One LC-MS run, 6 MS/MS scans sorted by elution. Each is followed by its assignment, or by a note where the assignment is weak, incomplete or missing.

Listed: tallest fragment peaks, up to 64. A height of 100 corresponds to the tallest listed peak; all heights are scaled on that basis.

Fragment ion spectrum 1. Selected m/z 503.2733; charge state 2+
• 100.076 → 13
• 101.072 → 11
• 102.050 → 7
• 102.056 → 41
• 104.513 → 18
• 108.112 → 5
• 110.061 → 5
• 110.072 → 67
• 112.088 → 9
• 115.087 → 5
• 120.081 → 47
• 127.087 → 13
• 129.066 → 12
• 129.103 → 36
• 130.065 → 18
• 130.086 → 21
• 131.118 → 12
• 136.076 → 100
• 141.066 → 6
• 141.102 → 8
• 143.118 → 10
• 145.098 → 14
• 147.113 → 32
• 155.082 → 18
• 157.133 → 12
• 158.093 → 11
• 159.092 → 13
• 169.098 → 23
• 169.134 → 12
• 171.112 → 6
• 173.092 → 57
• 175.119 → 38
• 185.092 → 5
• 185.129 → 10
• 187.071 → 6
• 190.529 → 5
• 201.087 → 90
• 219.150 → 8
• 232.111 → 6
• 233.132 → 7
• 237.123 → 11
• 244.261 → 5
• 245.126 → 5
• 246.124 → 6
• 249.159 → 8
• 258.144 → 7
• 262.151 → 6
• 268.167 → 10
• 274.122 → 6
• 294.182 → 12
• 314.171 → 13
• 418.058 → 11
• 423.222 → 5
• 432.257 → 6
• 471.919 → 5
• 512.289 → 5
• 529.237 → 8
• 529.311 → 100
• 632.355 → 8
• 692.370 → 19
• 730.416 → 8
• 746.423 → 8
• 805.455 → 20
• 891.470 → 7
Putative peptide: AELYPAVSR
How sure: secure, 99%
What each peak is: 102.056 imm. E | 112.088 imm. R-NH3 | 136.076 imm. Y | 141.102 PA-CO internal | 143.118 AV-CO internal | 158.093 y1-NH3 | 169.098 PA internal | 171.112 AV internal | 173.092 a2 | 175.119 y1 | 201.087 b2 | 245.126 y2-NH3 | 258.144 AVS internal | 262.151 y2 | 268.167 PAV internal | 314.171 b3 | 432.257 y4 | 512.289 y5-NH3 | 529.311 y5 | 692.370 y6 | 805.455 y7

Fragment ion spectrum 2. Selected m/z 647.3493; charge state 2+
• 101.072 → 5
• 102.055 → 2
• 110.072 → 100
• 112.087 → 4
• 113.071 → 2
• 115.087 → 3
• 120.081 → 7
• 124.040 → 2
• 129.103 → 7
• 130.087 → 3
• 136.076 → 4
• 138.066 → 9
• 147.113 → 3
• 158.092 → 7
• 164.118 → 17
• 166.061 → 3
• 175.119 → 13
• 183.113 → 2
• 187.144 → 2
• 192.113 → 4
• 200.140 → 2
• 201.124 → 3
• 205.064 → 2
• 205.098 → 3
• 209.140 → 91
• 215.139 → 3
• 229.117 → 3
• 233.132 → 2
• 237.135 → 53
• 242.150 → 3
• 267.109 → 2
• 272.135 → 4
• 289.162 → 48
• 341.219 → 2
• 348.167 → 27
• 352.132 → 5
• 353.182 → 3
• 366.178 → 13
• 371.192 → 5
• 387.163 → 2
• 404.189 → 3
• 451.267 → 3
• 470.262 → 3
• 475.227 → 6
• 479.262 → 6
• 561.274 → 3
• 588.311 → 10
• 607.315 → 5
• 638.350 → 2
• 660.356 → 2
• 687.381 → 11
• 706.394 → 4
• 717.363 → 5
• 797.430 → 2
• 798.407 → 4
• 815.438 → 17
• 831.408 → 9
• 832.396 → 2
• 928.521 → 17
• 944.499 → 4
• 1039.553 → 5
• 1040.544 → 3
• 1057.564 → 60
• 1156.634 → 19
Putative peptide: HVEIQVLADGGR
How sure: secure, 99%
What each peak is: 101.072 imm. Q | 102.055 imm. E | 110.072 imm. H | 112.087 imm. R-NH3 | 158.092 y1-NH3 | 175.119 y1 | 201.124 VE-CO internal | 209.140 a2 | 229.117 VE internal | 237.135 b2 | 242.150 IQ internal | 272.135 y3-NH3 | 289.162 y3 | 341.219 IQV internal | 348.167 b3-H2O | 353.182 EIQ-H2O internal | 366.178 b3 | 371.192 EIQ internal | 387.163 y4-NH3 | 404.189 y4 | 451.267 a4 | 470.262 VEIQ internal | 475.227 y5 | 479.262 b4 | 588.311 y6 | 607.315 b5 | 638.350 precursor-H2O(2+) | 687.381 y7 | 706.394 b6 | 797.430 y8-H2O | 798.407 y8-NH3 | 815.438 y8 | 928.521 y9 | 1039.553 y10-H2O | 1040.544 y10-NH3 | 1057.564 y10 | 1156.634 y11

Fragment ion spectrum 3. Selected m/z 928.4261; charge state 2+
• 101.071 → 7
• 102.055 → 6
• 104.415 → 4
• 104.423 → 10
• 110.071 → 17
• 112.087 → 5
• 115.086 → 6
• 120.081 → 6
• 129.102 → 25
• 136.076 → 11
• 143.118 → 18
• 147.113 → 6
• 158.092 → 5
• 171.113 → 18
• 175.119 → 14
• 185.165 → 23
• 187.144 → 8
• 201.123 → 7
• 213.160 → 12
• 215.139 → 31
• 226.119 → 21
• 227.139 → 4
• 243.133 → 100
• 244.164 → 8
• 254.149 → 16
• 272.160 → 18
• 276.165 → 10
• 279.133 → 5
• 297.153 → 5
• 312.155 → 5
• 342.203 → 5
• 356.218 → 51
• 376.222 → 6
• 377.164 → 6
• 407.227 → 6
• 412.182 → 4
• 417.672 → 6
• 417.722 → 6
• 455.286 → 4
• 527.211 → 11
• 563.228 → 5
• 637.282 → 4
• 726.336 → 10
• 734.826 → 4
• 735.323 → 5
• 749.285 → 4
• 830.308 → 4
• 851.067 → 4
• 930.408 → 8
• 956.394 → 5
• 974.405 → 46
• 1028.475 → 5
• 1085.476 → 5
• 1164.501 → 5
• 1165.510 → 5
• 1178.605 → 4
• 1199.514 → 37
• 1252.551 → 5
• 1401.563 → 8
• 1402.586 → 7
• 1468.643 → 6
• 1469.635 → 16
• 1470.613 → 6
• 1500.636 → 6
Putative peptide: LELVSDPQPQADDAKDD
How sure: probable, 90%
What each peak is: 101.071 imm. Q | 102.055 imm. E | 185.165 LV-CO internal | 213.160 LV internal | 215.139 a2 | 226.119 PQ internal | 243.133 b2 | 297.153 PQA internal | 342.203 ELV internal | 356.218 b3 | 377.164 y3 | 412.182 PQAD internal | 455.286 b4 | 527.211 PQADD internal | 563.228 y5 | 749.285 y7 | 956.394 y9-H2O | 974.405 y9 | 1178.605 b11 | 1199.514 y11 | 1401.563 y13 | 1500.636 y14

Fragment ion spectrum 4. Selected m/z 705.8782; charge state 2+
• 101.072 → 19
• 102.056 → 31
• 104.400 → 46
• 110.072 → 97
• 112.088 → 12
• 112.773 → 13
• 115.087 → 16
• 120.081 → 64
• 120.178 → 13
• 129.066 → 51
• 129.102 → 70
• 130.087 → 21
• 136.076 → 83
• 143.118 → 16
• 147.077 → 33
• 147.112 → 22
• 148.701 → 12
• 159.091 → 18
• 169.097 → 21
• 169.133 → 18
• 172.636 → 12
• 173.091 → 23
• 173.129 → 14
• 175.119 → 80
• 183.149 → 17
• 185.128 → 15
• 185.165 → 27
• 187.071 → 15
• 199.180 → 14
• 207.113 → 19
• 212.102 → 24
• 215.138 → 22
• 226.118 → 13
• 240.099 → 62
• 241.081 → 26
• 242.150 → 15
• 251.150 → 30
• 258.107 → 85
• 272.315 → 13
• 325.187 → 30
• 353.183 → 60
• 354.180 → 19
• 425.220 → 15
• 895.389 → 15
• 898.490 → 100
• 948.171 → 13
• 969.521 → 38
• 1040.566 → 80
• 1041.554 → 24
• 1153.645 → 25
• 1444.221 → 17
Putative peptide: EQIAAPQQWLAR
How sure: probable, 90%
What each peak is: 101.072 imm. Q | 102.056 a1 | 112.088 imm. R-NH3 | 159.091 imm. W | 175.119 y1 | 240.099 b2-H2O | 241.081 b2-NH3 | 258.107 b2 | 353.183 b3-H2O | 898.490 y7 | 969.521 y8 | 1040.566 y9 | 1153.645 y10

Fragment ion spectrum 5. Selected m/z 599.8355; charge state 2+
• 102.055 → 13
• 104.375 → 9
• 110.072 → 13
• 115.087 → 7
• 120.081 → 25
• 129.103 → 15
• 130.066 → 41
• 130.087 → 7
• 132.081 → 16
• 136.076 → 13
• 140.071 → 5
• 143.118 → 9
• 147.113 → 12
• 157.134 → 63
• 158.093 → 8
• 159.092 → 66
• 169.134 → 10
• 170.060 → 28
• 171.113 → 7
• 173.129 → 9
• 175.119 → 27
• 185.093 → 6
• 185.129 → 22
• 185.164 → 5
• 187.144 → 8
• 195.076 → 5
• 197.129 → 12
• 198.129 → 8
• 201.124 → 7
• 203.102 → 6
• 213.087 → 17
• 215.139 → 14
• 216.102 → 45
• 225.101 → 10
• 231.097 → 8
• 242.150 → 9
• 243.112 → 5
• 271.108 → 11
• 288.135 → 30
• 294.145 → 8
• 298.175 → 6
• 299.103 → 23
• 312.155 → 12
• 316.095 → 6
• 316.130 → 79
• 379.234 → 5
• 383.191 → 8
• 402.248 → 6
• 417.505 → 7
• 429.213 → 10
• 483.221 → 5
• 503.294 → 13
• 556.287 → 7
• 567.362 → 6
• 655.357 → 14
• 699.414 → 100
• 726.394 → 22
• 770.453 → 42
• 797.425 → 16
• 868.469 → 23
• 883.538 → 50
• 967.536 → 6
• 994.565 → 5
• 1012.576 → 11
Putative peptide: WEIAPVTVAGR
How sure: secure, 99%
What each peak is: 102.055 imm. E | 143.118 VA-CO internal | 157.134 IA-CO internal | 158.093 y1-NH3 | 159.092 imm. W | 169.134 PV-CO internal | 171.113 VA internal | 173.129 VT-CO internal | 175.119 y1 | 185.129 IA internal | 197.129 PV internal | 201.124 VT internal | 288.135 a2 | 298.175 PVT internal | 316.130 b2 | 402.248 y4 | 429.213 b3 | 503.294 y5 | 699.414 y7 | 770.453 y8 | 797.425 b7 | 883.538 y9 | 967.536 b9 | 994.565 y10-H2O | 1012.576 y10
Another precursor seems to contribute: ETVAAAVAYFR (2+, m/z 599.32): 231.097 b2 | 556.287 y4 | 655.357 y5 | 726.394 y6 | 868.469 y8

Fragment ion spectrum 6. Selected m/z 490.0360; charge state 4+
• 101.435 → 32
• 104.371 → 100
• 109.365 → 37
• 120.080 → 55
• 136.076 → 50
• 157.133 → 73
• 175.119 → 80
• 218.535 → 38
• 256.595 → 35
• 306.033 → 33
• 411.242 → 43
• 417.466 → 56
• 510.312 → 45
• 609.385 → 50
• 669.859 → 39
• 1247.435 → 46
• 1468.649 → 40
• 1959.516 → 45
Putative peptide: ALNPDLKLPSADIVVVHR
How sure: uncertain, 60%
What each peak is: 157.133 a2 | 175.119 y1 | 411.242 y3 | 510.312 y4 | 609.385 y5

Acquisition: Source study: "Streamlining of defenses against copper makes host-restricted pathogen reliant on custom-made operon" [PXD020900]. Organism: Bordetella bronchiseptica. Sample details: material: cells; medium: Stainer-Scholte medium. The proteins were cleaved with trypsin. Data acquired on Q Exactive.